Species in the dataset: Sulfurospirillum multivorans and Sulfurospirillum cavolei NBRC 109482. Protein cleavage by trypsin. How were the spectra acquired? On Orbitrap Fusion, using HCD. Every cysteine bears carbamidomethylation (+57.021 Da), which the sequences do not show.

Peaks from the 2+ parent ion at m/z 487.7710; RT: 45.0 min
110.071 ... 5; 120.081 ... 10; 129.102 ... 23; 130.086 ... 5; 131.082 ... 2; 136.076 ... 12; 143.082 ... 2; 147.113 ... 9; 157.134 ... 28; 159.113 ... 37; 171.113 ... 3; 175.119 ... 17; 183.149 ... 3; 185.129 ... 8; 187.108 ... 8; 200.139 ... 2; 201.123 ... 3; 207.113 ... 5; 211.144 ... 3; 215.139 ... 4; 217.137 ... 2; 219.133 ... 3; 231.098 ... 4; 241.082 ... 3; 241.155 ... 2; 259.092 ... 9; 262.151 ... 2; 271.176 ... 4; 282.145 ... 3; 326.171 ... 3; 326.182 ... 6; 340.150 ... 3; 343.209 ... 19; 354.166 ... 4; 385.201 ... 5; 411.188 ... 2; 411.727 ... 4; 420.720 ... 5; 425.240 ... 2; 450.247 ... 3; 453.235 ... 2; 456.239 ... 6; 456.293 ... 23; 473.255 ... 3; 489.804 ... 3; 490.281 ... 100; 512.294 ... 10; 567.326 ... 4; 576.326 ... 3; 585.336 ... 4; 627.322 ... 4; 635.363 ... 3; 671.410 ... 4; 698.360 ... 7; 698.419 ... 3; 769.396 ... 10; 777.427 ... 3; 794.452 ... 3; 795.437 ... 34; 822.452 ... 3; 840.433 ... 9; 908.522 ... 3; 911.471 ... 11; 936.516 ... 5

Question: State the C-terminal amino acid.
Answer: Arginine (R).

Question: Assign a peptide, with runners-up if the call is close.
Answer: IEFEIPAR
Confidence: 99%

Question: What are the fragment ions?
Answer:
* 456.293 = y4+
* 343.209 = y3+
* 175.119 = y1+
* 120.081 = F immonium
* 326.182 = y3-NH3+
* 215.139 = a2+
* 585.336 = y5+
* 567.326 = y5-H2O+

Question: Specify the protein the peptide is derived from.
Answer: Large ribosomal subunit assembly factor BipA (bipA, A0AA86ARL8, Sulfurospirillum multivorans), residues 437 to 444.

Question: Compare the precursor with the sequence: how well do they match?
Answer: A theoretical m/z of 487.7689 puts the error at +4.3 ppm.

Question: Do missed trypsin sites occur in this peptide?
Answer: Count: 0.

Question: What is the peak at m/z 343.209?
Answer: The identity of the m/z 343.209 peak is y3+: the last 3 residues (PAR), charge 1+.